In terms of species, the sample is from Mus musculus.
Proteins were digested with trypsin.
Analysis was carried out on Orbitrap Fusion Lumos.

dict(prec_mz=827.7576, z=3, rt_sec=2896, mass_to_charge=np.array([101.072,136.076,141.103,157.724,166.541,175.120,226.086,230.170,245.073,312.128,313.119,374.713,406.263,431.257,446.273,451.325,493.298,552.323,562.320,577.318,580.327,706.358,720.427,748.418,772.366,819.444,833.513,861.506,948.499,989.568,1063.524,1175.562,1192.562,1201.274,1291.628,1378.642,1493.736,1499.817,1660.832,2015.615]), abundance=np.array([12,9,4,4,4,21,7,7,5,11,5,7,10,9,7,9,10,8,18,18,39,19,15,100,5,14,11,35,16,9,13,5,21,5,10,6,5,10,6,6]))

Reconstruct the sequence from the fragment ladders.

Precursor m/z 827.7576 at 3+ works out to 2480.251 Da neutral mass.

y series, C-terminal residue first, counted from water plus a proton (19.018):
y1 175.120: +156.102 = R
y 446.273: +271.153 = an unresolved gap
y 577.318: +131.045 = M
y 706.358: +129.040 = E
y 819.444: +113.086 = L/I
y 948.499: +129.055 = E
y 1063.524: +115.025 = D
y 1192.562: +129.038 = E
y 1291.628: +99.066 = V
y 1378.642: +87.014 = S
The last y ion falls 1102.62 short of MH+, which corresponds to an unresolved gap

b series (read from the N-terminus; start 1.007, a proton):
b1 406.263: +405.256 = T with the terminal +304.21
b2 493.298: +87.035 = S
b3 580.327: +87.029 = S
b5 748.418: +168.091 = tentatively A + P, order unknown
b6 861.506: +113.088 = L/I
b7 989.568: +128.062 = Q

Across the two ladders, b 989.568 to the complement of y 1378.642: 114.06 = N

Partial sequence: (+304.21)-TSS{168.091}LQNSVEDELEM{271.153}R. Leu and Ile weigh the same, so both are written L.

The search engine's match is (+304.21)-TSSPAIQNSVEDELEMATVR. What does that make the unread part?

PA accounts for the 168.091 gap (calc. 168.090).
ATV accounts for the 271.153 gap (calc. 271.153).
Its calculated mass is 2480.239 Da, and the precursor gives 2480.251.

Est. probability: 99%
Identified fragments: 101.072 = imm(Q), 175.120 = y1, 406.263 = b1, 446.273 = y4, 493.298 = b2, 562.320 = b3-H2O, 577.318 = y5, 580.327 = b3, 706.358 = y6, 720.427 = a5, 748.418 = b5, 819.444 = y7, 833.513 = a6, 861.506 = b6, 948.499 = y8, 989.568 = b7, 1063.524 = y9, 1192.562 = y10, 1291.628 = y11, 1378.642 = y12